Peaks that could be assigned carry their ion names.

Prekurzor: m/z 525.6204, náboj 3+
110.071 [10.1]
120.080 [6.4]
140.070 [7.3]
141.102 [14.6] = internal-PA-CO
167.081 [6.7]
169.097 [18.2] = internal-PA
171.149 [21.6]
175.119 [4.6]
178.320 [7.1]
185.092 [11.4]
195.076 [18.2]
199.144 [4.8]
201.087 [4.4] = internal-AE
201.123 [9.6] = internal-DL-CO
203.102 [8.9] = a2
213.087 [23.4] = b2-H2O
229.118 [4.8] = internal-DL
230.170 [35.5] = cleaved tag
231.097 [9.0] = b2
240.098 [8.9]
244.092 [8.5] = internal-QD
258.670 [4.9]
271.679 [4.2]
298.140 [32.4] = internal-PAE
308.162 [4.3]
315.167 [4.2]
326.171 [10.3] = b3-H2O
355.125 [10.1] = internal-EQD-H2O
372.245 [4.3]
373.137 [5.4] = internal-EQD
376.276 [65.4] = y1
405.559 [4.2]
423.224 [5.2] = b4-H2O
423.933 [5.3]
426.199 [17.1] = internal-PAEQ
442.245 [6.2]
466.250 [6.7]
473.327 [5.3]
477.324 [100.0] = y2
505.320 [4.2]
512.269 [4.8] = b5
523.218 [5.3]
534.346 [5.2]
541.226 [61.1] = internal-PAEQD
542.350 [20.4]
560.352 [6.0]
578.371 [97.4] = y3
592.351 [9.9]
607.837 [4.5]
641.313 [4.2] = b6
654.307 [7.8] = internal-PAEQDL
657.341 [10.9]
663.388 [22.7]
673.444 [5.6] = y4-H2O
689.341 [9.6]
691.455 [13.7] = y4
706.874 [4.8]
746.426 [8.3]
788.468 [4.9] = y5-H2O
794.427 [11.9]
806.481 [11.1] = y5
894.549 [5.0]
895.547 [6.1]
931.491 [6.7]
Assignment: ETLPAEQDLTTK(tmt)
How sure: 99%
Formula: C65[13C]4H116N15[15N]O25 | Calculated monoisotopic mass: 1573.8402 Da | Explained intensity: 67% | Bond coverage: 8 of 11 | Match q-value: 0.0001 | Organism: Homo sapiens | Order not fixed by the main ion series: E1-T2, L3-A5

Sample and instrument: Taxonomy: Homo sapiens. Experimental condition: material: cultured cells. Digest: trypsin. MS instrument: Orbitrap Fusion Lumos | fragmentation: HCD.